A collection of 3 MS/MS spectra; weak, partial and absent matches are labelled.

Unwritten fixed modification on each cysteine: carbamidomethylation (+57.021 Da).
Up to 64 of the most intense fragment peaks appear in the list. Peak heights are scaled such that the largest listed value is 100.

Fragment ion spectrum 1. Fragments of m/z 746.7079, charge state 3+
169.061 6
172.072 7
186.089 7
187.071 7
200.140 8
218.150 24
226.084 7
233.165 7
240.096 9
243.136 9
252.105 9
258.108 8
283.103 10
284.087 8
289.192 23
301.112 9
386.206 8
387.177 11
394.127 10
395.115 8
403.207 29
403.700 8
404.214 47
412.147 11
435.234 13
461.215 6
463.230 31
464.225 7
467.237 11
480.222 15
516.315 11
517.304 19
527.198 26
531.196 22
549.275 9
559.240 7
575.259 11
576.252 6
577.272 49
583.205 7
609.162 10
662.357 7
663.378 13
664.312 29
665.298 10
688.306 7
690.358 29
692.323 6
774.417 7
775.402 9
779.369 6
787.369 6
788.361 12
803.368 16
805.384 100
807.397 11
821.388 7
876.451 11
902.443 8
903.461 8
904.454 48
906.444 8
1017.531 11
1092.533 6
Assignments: 200.140 y2-H2O | 218.150 y2 | 283.103 internal EGN-H2O | 301.112 internal EGN | 435.234 a4 | 463.230 b4 | 549.275 a5 | 577.272 b5 | 662.357 a6 | 690.358 b6 | 775.402 y7-H2O | 787.369 b14 2+ | 903.461 b8 | 904.454 y8-H2O
Hits: {"(+26)-LGEHNINVLEGNEQFVNSAK": "40%"}
Measured neutral mass: 2237.102 Da

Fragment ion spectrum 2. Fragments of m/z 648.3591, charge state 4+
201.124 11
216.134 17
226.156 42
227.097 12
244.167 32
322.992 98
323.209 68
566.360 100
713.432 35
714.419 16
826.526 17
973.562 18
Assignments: 216.134 b2 | 226.156 y2-H2O | 244.167 y2 | 323.209 internal PPK | 566.360 y5 | 713.432 y6 | 826.526 y7
Hits: {"SKPTCPPPELLGGPSVFIFPPKPK": "60%"}
Measured neutral mass: 2589.407 Da

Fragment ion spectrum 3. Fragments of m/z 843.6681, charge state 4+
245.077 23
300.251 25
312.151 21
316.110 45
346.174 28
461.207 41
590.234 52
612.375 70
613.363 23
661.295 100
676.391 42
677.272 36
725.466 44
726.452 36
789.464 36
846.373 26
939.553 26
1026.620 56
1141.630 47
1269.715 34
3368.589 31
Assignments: 346.174 b3 | 461.207 b4 | 590.234 b5 | 661.295 b6 | 676.391 y5 | 725.466 y6-CH4SO | 789.464 y6
Hits: {"(+26)-TAFDEAIAELDTLNEESYKDSTLIM(ox)QLLR": "40%"}
Measured neutral mass: 3370.643 Da

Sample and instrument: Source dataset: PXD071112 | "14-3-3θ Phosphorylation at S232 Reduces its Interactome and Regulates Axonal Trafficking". Taxon: Mus musculus. The digest was prepared with trypsin. The measurements used LTQ Orbitrap Velos as the mass spectrometer and HCD for fragmentation.